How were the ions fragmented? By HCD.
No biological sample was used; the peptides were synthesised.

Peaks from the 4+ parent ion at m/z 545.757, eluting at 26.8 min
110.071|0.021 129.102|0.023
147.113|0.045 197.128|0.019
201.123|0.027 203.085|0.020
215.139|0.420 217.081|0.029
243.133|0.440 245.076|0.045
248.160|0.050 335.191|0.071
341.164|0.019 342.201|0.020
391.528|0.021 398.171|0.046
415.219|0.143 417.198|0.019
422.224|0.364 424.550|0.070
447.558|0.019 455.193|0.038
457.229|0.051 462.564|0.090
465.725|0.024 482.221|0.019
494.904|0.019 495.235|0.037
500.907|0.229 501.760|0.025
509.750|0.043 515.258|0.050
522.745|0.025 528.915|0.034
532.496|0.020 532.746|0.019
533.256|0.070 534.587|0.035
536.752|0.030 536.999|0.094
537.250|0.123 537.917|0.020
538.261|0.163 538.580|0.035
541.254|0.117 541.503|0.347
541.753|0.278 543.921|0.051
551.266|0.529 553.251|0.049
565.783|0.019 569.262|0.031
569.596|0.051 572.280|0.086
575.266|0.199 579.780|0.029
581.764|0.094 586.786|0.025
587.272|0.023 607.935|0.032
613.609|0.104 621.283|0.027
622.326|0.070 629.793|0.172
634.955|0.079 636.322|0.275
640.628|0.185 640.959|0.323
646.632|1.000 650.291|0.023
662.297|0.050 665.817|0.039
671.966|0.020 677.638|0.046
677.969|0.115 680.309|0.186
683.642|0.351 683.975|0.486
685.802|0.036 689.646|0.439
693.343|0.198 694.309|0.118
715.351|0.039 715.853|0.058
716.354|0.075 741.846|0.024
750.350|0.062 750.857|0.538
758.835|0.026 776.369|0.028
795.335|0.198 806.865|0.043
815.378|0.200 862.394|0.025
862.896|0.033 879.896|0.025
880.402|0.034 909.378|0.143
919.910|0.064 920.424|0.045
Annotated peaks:
mz,ion
110.07,immonium H
129.10,y1-18
147.11,y1
197.13,internal PV
201.12,internal SL
215.14,a2
217.08,internal ES
243.13,b2
245.08,internal DE
248.16,y2
335.19,y3
341.16,b6^2
342.20,b3
391.53,b11^3
398.17,y7^2
422.22,y4
424.55,b12^3
455.19,y8^2
457.23,b4
462.56,b13^3
500.91,b14^3
509.75,b9^2
533.26,y5-18
538.26,b10^2
541.25,p-18^4
541.50,p-17^4
541.75,p-17^4 13C
543.92,b15^3
551.27,y5
553.25,y10^2
575.27,y16^3
581.76,y11^2
586.79,b11^2
613.61,y17^3
636.32,b12^2
646.63,y18^3
650.29,y12^2
662.30,y6-18
680.31,y6
689.65,y19^3
693.34,b13^2
741.85,b14-18^2
750.35,y14^2
750.86,b14^2
795.34,y7
806.87,b15-17^2
815.38,b15^2
862.39,y16^2
862.90,y16^2 13C
879.90,b16^2
880.40,b16^2 13C
909.38,y8
919.91,y17^2
Call: LEVDSHSLHGPVNDEESSTK (0.99)
PTMs: none | Calculated monoisotopic mass: 2179.0029 Da | Measured neutral mass: 2178.999 Da